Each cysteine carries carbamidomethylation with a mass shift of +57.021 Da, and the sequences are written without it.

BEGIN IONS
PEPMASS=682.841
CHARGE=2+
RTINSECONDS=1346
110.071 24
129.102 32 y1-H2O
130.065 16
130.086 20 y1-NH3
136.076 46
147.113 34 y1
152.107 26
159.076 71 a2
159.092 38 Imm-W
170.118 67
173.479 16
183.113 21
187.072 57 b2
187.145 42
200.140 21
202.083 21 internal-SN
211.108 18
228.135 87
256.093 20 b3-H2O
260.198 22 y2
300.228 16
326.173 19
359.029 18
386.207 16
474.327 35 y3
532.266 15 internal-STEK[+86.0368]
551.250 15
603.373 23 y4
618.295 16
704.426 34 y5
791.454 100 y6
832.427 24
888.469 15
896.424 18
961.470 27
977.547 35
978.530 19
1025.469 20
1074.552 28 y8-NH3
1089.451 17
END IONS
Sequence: DASNWSTEK[+86.0368]LK (prob. 90%)
PTMs: hydroxyisobutyrylation on K9; Elemental formula: C59H93N15O22; Calculated mass: 1363.6620 Da; Matched intensity: 46%; Bonds covered: 7 of 10; From protein: Activator of 90 kDa heat shock protein ATPase homolog 1 (Ahsa1, Q8BK64); Taxon: Mus musculus; Observed mass: 1363.667 Da; Residues the ladder does not order: D1-A2, S3-W5

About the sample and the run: The sample was sourced from Mus musculus. Proteins were digested with trypsin. Instrument = Q Exactive Plus; fragmentation = HCD.